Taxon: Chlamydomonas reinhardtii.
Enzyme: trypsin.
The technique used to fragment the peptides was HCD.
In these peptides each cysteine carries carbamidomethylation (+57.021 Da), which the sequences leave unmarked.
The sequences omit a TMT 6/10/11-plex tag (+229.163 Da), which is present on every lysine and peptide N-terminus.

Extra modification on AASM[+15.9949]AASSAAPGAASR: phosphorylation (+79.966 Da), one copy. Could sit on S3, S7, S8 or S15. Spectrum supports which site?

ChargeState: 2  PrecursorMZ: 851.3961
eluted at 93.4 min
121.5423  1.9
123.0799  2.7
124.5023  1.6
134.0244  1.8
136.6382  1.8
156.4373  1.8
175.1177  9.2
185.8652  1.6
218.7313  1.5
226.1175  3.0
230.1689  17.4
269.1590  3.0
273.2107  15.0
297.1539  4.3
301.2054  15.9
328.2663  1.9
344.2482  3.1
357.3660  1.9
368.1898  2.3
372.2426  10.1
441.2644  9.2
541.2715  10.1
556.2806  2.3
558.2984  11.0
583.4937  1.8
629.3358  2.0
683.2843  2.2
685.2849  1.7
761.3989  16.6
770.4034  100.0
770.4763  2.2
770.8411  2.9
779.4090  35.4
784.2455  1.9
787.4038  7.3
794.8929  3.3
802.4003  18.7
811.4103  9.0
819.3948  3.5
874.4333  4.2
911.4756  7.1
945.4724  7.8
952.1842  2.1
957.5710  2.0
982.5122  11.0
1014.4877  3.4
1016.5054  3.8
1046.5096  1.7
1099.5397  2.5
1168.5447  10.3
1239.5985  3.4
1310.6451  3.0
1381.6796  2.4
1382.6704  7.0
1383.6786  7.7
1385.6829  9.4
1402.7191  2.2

Site assignment: S3 (AAS[+79.9663]M[+15.9949]AASSAAPGAASR). Judged by y10 at 874.4333, y11 at 945.4724 and y12 at 1016.5054, the fit is to S3 and not to S7. The evidence from y9 at 787.4038, y10 at 874.4333 and y11 at 945.4724 fits S3 and not S8. Putting the modification on S3 matches y6 at 558.2984, y9 at 787.4038 and y11 at 945.4724; putting it on S15 does not.

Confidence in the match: 99%
Fragment ions: 175.12 y1 | 226.12 internal APG | 230.17 intact tag | 273.21 a1 | 297.15 internal AAPG | 301.21 b1 | 344.25 a2 | 372.24 b2 | 441.26 b3-H3PO4 | 541.27 y6-NH3 | 558.30 y6 | 629.34 y7 | 787.40 y9 | 802.40 precursor-H3PO4++ | 819.39 precursor-CH4SO++ | 874.43 y10 | 945.47 y11 | 1016.51 y12 | 1046.51 b10-H3PO4 | 1099.54 y13-CH4SO